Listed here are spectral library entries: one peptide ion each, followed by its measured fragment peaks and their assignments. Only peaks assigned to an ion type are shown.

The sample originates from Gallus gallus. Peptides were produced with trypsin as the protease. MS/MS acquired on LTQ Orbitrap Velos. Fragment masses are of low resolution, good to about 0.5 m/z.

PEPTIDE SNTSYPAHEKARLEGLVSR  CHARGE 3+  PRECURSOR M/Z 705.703
[285.26]=95 [b3-18] [303.16]=217 [b3] [372.32]=102 [b4-18] [390.31]=162 [b4] [531.53]=121 [y5] [535.24]=183 [b5-18]
[629.69]=114 [y11(2+)] [638.89]=256 [y17(3+)] [733.82]=130 [y13(2+)] [782.27]=999 [y14(2+)] [863.76]=592 [y15(2+)] [907.10]=317 [y16(2+)]
[957.78]=241 [y17(2+)]
Conf.: very high